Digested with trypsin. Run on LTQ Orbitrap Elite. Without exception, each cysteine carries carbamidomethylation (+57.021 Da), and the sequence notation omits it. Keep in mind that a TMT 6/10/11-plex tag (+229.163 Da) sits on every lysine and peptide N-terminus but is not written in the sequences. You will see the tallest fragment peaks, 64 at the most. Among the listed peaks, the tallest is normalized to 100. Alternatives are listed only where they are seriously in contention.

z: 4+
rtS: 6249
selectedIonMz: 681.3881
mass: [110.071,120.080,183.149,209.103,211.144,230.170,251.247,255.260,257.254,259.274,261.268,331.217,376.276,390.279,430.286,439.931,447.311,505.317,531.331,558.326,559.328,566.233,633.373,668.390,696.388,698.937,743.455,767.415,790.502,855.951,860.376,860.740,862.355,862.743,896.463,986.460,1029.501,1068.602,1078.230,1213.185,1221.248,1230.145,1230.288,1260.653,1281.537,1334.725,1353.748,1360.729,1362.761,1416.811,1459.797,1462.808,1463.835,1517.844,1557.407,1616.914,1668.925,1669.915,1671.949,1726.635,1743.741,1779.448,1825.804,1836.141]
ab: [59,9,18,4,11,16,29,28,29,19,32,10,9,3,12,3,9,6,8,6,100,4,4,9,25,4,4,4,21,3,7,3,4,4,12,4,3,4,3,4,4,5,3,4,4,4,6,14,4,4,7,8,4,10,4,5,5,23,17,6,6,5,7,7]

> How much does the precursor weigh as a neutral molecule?
Subtract 1.00728 from the m/z and multiply the result by 4: 2721.523 Da.

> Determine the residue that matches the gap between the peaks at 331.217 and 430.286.
The step is 99.069; valine (V) has residue mass 99.068 and matches it.

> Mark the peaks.
mz,ion
376.276,y1 +K
447.311,y2 +A
790.502,y5 +PFV
1416.811,y10
1517.844,y11 +T
1616.914,y12 +V
331.217,b1 +T
430.286,b2 +V
559.328,b3 +E
696.388,b4 +H
767.415,b5 +A
896.463,b6 +E
531.331,a3
668.390,a4
183.149,PI-CO internal
209.103,HA internal
211.144,PI internal
110.071,immonium H
120.080,immonium F
230.170,whole tag

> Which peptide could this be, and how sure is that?
TVEHAEPIVTNVQERPFVAK
Confidence: almost certain

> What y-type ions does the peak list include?
y1, y2, y5, y10, y11 and y12.

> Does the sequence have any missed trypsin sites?
It has none.

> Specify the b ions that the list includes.
b1, b2, b3, b4, b5 and b6.

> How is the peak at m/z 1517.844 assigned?
m/z 1517.844 is identified as y11, representing the last 11 residues (TNVQERPFVAK), charge 1+.